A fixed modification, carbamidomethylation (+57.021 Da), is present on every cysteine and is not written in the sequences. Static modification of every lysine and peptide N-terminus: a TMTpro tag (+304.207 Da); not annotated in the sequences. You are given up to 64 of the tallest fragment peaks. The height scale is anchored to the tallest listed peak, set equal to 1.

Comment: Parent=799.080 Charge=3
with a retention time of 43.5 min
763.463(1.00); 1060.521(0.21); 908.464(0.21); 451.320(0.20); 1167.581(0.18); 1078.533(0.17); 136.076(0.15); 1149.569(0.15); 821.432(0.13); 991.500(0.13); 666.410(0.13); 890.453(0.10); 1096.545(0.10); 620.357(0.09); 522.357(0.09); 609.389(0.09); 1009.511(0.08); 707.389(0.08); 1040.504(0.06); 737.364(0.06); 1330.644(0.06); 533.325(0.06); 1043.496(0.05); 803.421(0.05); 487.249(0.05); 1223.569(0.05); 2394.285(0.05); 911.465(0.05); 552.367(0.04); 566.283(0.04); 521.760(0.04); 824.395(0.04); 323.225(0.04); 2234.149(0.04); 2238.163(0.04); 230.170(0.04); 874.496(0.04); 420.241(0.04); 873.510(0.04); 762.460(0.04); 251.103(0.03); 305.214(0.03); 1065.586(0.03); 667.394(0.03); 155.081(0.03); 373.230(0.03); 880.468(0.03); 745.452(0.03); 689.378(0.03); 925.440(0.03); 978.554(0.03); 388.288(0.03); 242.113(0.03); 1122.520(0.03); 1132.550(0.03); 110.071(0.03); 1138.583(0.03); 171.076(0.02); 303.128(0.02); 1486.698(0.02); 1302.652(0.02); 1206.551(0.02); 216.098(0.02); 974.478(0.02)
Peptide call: DLSSNSTSAYSSQPGSAK, 99%
Modifications: only the fixed ones; Molecular formula: C88[13C]14H165N23[15N]4O38; Calculated monoisotopic mass: 2394.2160 Da; Explained intensity: 76%; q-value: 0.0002; Protein: Unk like zinc finger (Unkl, D4A3S7); Organism: Rattus norvegicus
Fragment assignments: 763.463 [y5]; 908.464 [b6]; 451.320 [y1]; 1167.581 [b9]; 1078.533 [b8-H2O]; 136.076 [Imm-Y]; 1149.569 [b9-H2O]; 821.432 [b5]; 991.500 [b7-H2O]; 666.410 [y4]; 890.453 [b6-H2O]; 1096.545 [b8]; 620.357 [b3]; 522.357 [y2]; 609.389 [y3]; 1009.511 [b7]; 707.389 [b4]; 1330.644 [b10]; 533.325 [b2]; 803.421 [b5-H2O]; 874.496 [y6-NH3]; 420.241 [b1]; 873.510 [y6-H2O]; 251.103 [YS internal]; 305.214 [whole tag]; 1065.586 [y8]; 155.081 [PG internal]; 373.230 [y5-H2O^2]; 880.468 [a6]; 745.452 [y5-H2O]; 689.378 [b4-H2O]; 978.554 [y7]; 242.113 [PGS internal]; 303.128 [NST internal]; 1486.698 [b12-H2O]; 1302.652 [a10]; 216.098 [SQ internal]

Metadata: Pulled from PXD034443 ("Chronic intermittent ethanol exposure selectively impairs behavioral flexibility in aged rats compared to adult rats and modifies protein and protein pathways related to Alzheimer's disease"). The sample was obtained from Rattus norvegicus. Conditions of this sample: material: hippocampus; time: young adult (8 weeks old at start); tmt mix: ethanol gavage and water gavage rats; fraction: 24. Proteolytic enzyme: trypsin. Instrument of acquisition: Q Exactive HF.